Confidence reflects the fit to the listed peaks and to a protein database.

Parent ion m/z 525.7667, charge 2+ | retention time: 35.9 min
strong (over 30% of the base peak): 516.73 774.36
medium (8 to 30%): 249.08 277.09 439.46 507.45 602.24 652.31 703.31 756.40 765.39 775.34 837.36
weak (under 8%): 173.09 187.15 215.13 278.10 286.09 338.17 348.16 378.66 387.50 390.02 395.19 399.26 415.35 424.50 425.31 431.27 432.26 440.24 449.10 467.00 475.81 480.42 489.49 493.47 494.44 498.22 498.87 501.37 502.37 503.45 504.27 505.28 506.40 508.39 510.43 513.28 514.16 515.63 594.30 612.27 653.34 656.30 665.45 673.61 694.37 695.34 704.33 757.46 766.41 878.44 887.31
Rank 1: YLATYTYR
Match confidence: very strong
Formula: C50H71N11O14; Intensity explained: 63%; Bond coverage: 4 of 7; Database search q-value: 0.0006; Residues whose order the peaks leave open: Y1-L2, Y5-T6, Y7-R8
Peaks accounted for: 774.36 (y6+), 516.73 (parent-H2O++), 249.08 (a2+), 703.31 (y5+), 277.09 (b2+), 602.24 (y4+), 775.34 (y6+ iso1), 756.40 (y6-H2O+), 348.16 (b3+), 449.10 (b4+), 704.33 (y5+ iso1), 594.30 (b5-H2O+), 431.27 (b4-H2O+), 338.17 (y2+), 757.46 (y6-H2O+ iso1)

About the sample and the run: The digestion used trypsin. Acquisition details: instrument LTQ Orbitrap Velos, fragmentation CID. The fragment scans are low resolution (about ±0.5 m/z).